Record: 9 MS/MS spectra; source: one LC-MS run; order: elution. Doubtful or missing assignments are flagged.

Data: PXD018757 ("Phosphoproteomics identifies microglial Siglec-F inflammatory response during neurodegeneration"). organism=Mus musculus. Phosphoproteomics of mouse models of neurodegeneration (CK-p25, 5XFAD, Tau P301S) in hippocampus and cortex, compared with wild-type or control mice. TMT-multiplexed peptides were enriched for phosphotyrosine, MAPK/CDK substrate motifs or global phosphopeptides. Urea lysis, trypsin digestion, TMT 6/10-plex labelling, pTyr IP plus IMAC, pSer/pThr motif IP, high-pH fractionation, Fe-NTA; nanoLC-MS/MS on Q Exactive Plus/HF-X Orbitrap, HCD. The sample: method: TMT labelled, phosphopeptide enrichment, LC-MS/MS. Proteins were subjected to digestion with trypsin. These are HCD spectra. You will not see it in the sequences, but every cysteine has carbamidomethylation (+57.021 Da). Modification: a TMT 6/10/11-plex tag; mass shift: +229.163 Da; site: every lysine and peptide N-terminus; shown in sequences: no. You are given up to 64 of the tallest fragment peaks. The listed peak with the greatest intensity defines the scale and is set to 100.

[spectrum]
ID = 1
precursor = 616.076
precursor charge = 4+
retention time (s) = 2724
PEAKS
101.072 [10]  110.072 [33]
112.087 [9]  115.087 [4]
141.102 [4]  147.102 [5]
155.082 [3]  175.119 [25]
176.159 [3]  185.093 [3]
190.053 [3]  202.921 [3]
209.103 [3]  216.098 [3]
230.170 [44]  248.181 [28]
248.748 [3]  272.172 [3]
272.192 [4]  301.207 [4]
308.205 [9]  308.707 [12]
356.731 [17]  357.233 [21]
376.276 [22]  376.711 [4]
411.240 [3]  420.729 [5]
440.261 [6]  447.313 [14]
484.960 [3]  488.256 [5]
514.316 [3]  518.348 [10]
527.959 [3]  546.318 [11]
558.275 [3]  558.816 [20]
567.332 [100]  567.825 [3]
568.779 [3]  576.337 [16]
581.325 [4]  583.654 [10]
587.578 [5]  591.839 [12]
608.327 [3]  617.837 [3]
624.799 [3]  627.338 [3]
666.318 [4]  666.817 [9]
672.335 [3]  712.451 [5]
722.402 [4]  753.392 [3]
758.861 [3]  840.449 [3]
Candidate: NSRPSS(ph)PVNTPSSQPPAAK via the M+1 peak
Certainty: more likely than not
Not ruled out: NSRPS(ph)SPVNTPSSQPPAAK via the M+1 peak (less likely); NS(ph)RPSSPVNTPSSQPPAAK via the M+1 peak (less likely)
The peaks do not settle the modification site.
Species: Mus musculus
Explained peaks (top candidate):
376.276  y1 +K
447.313  y2 +A
518.348  y3 +A
308.205  y4^2+ +P
712.451  y5 +P
356.731  y5^2+
624.799  b9^2+
840.449  b6-98
420.729  b6-98^2+
666.318  b10-18^2+
101.072  Q immonium
112.087  R-17 immonium
230.170  tag ion
308.707  y4^2+ 13C
357.233  y5^2+ 13C
666.817  b10-18^2+ 13C

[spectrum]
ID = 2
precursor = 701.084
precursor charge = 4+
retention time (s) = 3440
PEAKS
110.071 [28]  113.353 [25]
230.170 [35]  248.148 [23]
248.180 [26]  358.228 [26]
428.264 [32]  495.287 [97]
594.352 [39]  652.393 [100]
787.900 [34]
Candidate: AGHVPYCDPCKGPNGHS(ph)PGVR via the M+1 peak
Certainty: about even
Not ruled out: AGHVPY(ph)CDPCKGPN(deam)GHSPGVR (less likely); AGHVPY(ph)CDPCKGPNGHSPGVR via the M+1 peak (less likely)
Explained peaks (top candidate):
428.264  y4
358.228  b2 +AG
495.287  b3 +H
248.148  b3^2+
594.352  b4 +V
110.071  H immonium
230.170  tag ion

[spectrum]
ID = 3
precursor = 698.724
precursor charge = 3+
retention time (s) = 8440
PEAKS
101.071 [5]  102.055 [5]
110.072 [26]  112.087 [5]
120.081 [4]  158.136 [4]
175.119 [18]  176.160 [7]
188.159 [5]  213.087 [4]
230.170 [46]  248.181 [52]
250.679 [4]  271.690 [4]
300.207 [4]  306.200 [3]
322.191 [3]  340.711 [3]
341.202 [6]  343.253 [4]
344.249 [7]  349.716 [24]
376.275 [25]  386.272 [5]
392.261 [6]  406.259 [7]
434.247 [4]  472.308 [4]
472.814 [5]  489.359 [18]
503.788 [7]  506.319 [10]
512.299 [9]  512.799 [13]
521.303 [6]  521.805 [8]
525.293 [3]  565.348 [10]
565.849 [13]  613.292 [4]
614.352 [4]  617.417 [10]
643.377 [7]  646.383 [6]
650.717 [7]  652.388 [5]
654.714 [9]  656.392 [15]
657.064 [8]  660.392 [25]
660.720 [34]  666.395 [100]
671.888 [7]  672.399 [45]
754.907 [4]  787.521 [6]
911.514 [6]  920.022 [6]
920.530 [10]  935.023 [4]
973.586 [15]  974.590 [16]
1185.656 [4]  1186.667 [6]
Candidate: RRS(ph)SLPN(deam)GEGLQLK
Certainty: highly likely
Not ruled out: none close
Molecular formula: C81[13C]8H155N24[15N]2O29P | Bond coverage: 8 of 13 | Species: Mus musculus
Explained peaks:
376.275  y1 +K
489.359  y2 +L
617.417  y3 +Q
787.521  y5 +GL
973.586  y7 +GE
1185.656  y9 +PN(deam)
386.272  b1 +R
271.690  b2^2+ +R
306.200  b3-98^2+
349.716  b4-98^2+
406.259  b5-98^2+
512.299  b7-98^2+
101.071  Q immonium
102.055  E immonium
112.087  R-17 immonium
230.170  tag ion
974.590  y7 13C

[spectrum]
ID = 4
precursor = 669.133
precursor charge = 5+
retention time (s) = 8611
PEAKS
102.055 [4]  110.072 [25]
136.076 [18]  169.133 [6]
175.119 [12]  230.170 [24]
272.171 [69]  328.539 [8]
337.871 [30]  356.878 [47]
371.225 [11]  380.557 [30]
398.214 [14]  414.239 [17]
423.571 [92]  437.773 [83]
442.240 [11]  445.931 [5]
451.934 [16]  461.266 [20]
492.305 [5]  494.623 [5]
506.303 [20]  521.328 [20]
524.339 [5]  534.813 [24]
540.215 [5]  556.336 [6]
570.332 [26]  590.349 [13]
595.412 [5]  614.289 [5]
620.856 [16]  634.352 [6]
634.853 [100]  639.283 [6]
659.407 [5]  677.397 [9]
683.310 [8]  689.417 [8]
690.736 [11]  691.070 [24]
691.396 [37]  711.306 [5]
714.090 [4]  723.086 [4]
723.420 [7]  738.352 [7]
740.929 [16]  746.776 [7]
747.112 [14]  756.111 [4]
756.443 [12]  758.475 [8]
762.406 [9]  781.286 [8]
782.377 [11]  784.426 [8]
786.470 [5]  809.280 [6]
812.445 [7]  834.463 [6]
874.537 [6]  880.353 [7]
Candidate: AKTDHGAEIVYKS(ph)PVVS(ph)GDTS(ph)PR
Certainty: more likely than not
Not ruled out: AKTDHGAEIVY(ph)KSPVVS(ph)GDTS(ph)PR (less likely); AKTDHGAEIVYKS(ph)PVVS(ph)GDT(ph)SPR (less likely)
The peaks do not settle the modification site.
Species: Mus musculus
Explained peaks (top candidate):
175.119  y1 +R
272.171  y2 +P
540.215  y4 +TS(ph)
874.537  b4
437.773  b4^2+
506.303  b5^2+ +H
337.871  b5^3+
534.813  b6^2+ +G
356.878  b6^3+
570.332  b7^2+ +A
380.557  b7^3+
634.853  b8^2+ +E
423.571  b8^3+
691.396  b9^2+ +I
461.266  b9^3+
740.929  b10^2+ +V
442.240  y4-98
614.289  y6-98
781.286  y7-98
880.353  y8-98
521.328  internal YK
102.055  E immonium
110.072  H immonium
136.076  Y immonium
230.170  tag ion

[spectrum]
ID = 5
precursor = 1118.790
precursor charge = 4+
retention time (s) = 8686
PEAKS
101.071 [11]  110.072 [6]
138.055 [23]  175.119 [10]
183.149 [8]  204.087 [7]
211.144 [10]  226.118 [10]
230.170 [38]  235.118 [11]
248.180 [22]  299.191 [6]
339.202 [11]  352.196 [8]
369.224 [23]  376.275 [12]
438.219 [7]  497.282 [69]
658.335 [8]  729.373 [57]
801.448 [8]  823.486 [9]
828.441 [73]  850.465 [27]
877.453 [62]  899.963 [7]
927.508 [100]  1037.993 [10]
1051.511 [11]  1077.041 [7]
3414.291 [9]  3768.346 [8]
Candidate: QENGAVVPLQAGDGEEGPAPQPHS(ph)PPS(ph)TKTPPAN(deam)GAPPR
Certainty: about even
Not ruled out: none close
Explained peaks:
175.119  y1 +R
369.224  y3 +PP
497.282  y5 +GA
877.453  y9
658.335  b4
729.373  b5 +A
828.441  b6 +V
927.508  b7 +V
352.196  y3-17
850.465  y15-98^2+
183.149  internal PL-28
211.144  internal PL
226.118  internal PQ
235.118  internal PH
339.202  internal PLQ
101.071  Q immonium
110.072  H immonium
230.170  tag ion

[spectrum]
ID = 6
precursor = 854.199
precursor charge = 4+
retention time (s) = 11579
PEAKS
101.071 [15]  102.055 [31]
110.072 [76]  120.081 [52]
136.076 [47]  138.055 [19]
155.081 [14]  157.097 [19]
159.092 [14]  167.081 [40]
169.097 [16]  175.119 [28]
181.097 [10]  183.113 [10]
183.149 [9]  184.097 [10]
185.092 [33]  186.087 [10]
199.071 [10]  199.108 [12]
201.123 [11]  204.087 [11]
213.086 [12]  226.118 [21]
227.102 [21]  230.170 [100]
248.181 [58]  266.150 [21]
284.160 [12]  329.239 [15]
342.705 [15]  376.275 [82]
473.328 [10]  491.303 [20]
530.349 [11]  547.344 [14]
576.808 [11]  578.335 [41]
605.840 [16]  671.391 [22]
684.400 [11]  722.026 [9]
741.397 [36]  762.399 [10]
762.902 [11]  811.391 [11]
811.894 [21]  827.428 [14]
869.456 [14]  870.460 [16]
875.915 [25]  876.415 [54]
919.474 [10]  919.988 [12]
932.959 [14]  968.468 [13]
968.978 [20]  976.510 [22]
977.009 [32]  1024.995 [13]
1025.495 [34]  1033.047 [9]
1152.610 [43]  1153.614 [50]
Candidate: VQVDGSIGRS(ph)PTDEIAN(deam)LVPSVQYSDK
Certainty: about even
Not ruled out: VQVDGS(ph)IGRSPTDEIANLVPSVQYSDK via the M+1 peak (less likely); VQVDGSIGRS(ph)PTDEIANLVPSVQYSDK via the M+1 peak (less likely)
Species: Mus musculus
Explained peaks (top candidate):
376.275  y1 +K
491.303  y2 +D
578.335  y3 +S
741.397  y4 +Y
869.456  y5 +Q
1152.610  y8 +PSV
576.808  y8^2+
329.239  b1 +V
671.391  b4 +QVD
811.391  b13^2+
875.915  b14^2+ +E
1025.495  b17^2+ +IAN(deam)
605.840  b10-98^2+
762.399  b13-98^2+
1033.047  b18-98^2+
266.150  internal VPS-18
284.160  internal VPS
101.071  Q immonium
102.055  E immonium
136.076  Y immonium
230.170  tag ion
762.902  b13-98^2+ 13C
811.894  b13^2+ 13C
1153.614  y8 13C

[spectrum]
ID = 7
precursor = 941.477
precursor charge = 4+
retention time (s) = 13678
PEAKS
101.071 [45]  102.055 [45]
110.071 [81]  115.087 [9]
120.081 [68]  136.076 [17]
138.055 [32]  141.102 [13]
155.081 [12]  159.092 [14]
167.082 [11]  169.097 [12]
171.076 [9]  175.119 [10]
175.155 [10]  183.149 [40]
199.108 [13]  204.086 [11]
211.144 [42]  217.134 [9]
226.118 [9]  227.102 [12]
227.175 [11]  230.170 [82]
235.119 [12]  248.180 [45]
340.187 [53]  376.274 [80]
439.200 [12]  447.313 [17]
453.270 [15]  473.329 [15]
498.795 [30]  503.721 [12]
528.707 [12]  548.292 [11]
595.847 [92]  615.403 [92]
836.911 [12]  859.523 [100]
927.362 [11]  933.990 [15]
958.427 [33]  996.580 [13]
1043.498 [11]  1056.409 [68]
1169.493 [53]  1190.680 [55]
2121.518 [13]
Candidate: AS(ph)TDNEELLQFPLELCSDSLPPHPFPAAK via the M+1 peak
Certainty: about even
Not ruled out: AST(ph)DNEELLQFPLELCSDSLPPHPFPAAK via the M+1 peak (less likely)
The peaks do not settle the modification site.
Species: Mus musculus
Explained peaks (top candidate):
376.274  y1 +K
447.313  y2 +A
615.403  y4 +PA
859.523  y6 +PF
996.580  y7 +H
498.795  y7^2+
1190.680  y9 +PP
595.847  y9^2+
927.362  b6
1056.409  b7 +E
1169.493  b8 +L
958.427  b7-98
141.102  internal PA-28
169.097  internal PA
183.149  internal PL-28
211.144  internal PL
227.175  internal LL
235.119  internal PH
340.187  internal PLE
453.270  internal PLEL
101.071  Q immonium
102.055  E immonium
110.071  H immonium
120.081  F immonium
230.170  tag ion

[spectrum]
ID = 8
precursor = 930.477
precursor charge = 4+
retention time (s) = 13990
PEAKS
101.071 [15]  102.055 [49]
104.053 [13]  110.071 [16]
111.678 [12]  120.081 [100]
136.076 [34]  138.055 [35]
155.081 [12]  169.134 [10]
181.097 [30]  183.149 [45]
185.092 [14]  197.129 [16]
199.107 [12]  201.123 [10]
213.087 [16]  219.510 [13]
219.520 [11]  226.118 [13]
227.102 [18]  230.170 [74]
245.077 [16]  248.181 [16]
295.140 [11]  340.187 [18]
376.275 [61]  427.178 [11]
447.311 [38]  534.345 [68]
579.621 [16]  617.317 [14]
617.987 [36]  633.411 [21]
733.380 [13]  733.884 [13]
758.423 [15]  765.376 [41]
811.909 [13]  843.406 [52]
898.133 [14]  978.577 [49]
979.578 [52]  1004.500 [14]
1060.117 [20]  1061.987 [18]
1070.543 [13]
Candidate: M(ox)KESETFSDSS(ph)PIEIIDEFPTFVSAK via the M+1 peak
Certainty: more likely than not
Not ruled out: M(ox)KESETFSDS(ph)SPIEIIDEFPTFVSAK via the M+1 peak (less likely)
The peaks do not settle the modification site.
Explained peaks (top candidate):
376.275  y1 +K
447.311  y2 +A
534.345  y3 +S
633.411  y4 +V
978.577  y7 +PTF
765.376  b9^2+
1061.987  b14^2+
843.406  b11-98^2+
340.187  internal PIE
102.055  E immonium
104.053  M immonium
120.081  F immonium
230.170  tag ion
979.578  y7 13C

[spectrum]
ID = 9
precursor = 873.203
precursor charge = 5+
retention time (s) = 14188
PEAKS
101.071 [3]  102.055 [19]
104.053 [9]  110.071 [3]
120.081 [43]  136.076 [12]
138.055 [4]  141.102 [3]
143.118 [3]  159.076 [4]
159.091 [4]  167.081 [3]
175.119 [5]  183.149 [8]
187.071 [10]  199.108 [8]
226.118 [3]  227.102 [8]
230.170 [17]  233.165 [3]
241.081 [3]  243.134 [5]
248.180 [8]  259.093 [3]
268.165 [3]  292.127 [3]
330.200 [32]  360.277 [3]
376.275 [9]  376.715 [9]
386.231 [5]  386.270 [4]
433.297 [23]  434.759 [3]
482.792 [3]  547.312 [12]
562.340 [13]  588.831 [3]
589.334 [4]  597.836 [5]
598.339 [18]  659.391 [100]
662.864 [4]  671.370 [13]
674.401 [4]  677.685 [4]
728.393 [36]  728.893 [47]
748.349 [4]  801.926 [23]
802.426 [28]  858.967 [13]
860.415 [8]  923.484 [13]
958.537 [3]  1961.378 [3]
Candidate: RPPGDVLETFN(deam)FLENADDS(ph)DEEENDMIEGIPEGK via the M+1 peak
Certainty: about even
Not ruled out: RPPGDVLETFNFLENADDS(ph)DEEENDMIEGIPEGK via the M+2 peak (less likely); RPPGDVLETFNFLENADDS(ph)DEEEN(deam)DMIEGIPEGK via the M+1 peak (less likely); RPPGDVLETFNFLEN(deam)ADDS(ph)DEEENDMIEGIPEGK via the M+1 peak (less likely)
Either deamidation, or the instrument picked a heavier isotope.
Species: Mus musculus
Explained peaks (top candidate):
376.275  y1 +K
433.297  y2 +G
562.340  y3 +E
659.391  y4 +P
330.200  y4^2+
958.537  y7 +EGI
386.270  b1 +R
376.715  b5^2+
482.792  b7^2+ +VL
547.312  b8^2+ +E
597.836  b9^2+ +T
671.370  b10^2+ +F
728.893  b11^2+ +N(deam)
802.426  b12^2+ +F
858.967  b13^2+ +L
923.484  b14^2+ +E
588.831  b9-18^2+
662.864  b10-17^2+
159.076  internal AD-28
187.071  internal AD
199.108  internal PE-28
227.102  internal PE
241.081  internal EE-18
243.134  internal LE
259.093  internal EE
268.165  internal GIP
102.055  E immonium
104.053  M immonium
120.081  F immonium
230.170  tag ion
589.334  b9-18^2+ 13C
598.339  b9^2+ 13C